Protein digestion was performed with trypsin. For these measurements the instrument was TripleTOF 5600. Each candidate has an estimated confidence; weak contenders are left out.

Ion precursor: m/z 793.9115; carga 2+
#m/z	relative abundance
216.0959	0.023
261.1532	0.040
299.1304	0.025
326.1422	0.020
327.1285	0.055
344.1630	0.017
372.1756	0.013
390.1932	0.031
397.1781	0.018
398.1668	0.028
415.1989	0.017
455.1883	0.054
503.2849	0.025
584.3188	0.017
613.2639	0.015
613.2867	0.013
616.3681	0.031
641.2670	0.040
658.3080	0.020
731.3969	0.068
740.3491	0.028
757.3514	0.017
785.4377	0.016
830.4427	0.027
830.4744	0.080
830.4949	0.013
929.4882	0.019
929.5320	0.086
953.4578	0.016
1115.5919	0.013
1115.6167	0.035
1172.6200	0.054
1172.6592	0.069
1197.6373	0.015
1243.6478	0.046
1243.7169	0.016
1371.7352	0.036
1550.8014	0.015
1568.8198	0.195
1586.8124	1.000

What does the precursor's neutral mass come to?
That works out to 1585.808 Da: (m/z − 1.00728) × 2.

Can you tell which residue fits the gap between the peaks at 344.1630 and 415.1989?
The gap amounts to 71.0359; the matching residue is alanine (A) at residue mass 71.0371.

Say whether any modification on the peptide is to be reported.
None to report.

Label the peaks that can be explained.
b2 = 216.0959, y3 = 261.1532, b4-H2O = 326.1422, b4-NH3 = 327.1285, b4 = 344.1630, y4-H2O = 372.1756, y4 = 390.1932, b5-H2O = 397.1781, b5-NH3 = 398.1668, b5 = 415.1989, b6-NH3 = 455.1883, y5 = 503.2849, y6 = 616.3681, b7-NH3 = 641.2670, b7 = 658.3080, y7 = 731.3969, b8-NH3 = 740.3491, b8 = 757.3514, y8 = 830.4744, y9 = 929.5320, b10-H2O = 953.4578, y10 = 1115.6167, y11 = 1172.6200, b12 = 1197.6373, y12 = 1243.6478, y14 = 1371.7352, precursor = 1586.8124

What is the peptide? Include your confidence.
QSGAAGWVVDLLEGGK
Posterior probability: 0.99
Other candidates: nothing close